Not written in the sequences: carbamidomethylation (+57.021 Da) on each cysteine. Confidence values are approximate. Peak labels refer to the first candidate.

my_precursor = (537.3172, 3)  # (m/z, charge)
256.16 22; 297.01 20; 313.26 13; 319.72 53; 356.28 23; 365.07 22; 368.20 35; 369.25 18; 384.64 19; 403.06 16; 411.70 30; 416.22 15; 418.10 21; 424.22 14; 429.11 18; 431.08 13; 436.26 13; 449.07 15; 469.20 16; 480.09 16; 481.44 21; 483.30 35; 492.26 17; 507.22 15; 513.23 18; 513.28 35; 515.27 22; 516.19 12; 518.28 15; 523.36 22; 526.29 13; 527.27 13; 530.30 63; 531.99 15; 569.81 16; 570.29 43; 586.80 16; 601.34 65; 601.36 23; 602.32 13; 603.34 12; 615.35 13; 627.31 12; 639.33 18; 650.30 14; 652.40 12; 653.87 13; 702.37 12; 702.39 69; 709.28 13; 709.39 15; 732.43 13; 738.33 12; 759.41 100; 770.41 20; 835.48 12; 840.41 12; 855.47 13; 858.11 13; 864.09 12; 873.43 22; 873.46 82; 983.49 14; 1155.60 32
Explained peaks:
  530.30 y4
  601.34 y5
  702.39 y6
  759.41 y7
  873.46 y8
  319.72 b6^2
  369.25 b7^2
  513.28 y4-NH3
  526.29 y10-H2O^2
  569.81 y11-H2O^2
  570.29 y11-NH3^2
  523.36 b5-H2O
Assignment: IKIVSPVNGTAQNLR
ID confidence: 0.90
PTMs: none
Chemical formula: C70H124N22O21
Calculated monoisotopic mass: 1608.9311 Da
Share of listed intensity explained: 40%
Bond coverage: 6 of 14
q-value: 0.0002
Protein match: Membrane fusion protein (MFP) family protein (rsaE, A0A0H3C6E1)
Species: Caulobacter vibrioides
Precursor neutral mass: 1608.930 Da

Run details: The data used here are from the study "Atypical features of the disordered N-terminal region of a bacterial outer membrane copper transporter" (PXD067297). The sample analysed here came from Caulobacter vibrioides NA1000. The sample: strain: NA1000; medium: PYE. The proteins underwent trypsin digestion. Instrument for these spectra: timsTOF Pro.